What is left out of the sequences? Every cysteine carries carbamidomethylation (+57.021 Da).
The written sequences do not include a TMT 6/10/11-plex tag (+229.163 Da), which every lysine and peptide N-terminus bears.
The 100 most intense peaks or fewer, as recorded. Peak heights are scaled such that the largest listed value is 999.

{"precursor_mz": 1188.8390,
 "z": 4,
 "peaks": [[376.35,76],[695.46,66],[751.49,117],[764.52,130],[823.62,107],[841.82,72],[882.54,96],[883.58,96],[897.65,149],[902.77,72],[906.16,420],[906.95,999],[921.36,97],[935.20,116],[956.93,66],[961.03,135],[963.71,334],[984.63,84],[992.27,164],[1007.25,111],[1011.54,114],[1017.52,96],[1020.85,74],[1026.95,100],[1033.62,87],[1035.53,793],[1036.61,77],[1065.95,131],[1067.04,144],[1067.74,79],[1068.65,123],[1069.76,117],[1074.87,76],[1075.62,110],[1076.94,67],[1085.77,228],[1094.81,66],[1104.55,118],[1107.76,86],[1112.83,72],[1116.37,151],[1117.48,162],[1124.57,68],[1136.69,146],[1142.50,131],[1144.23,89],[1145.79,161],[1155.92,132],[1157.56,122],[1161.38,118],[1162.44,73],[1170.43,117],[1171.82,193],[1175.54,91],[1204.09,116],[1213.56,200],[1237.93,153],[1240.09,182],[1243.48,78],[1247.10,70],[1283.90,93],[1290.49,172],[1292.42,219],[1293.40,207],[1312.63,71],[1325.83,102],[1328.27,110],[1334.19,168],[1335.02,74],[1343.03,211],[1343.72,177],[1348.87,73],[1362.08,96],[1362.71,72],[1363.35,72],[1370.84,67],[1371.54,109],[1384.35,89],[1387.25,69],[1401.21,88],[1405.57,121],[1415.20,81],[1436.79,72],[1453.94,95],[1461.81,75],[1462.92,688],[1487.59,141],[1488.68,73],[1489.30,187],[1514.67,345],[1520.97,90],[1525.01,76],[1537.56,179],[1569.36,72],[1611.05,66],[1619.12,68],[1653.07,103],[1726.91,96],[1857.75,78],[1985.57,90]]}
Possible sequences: unidentified

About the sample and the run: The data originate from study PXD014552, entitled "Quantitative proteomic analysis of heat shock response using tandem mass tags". Derived from Saccharomyces cerevisiae. MS2 resolution: low (0.5 m/z tolerance).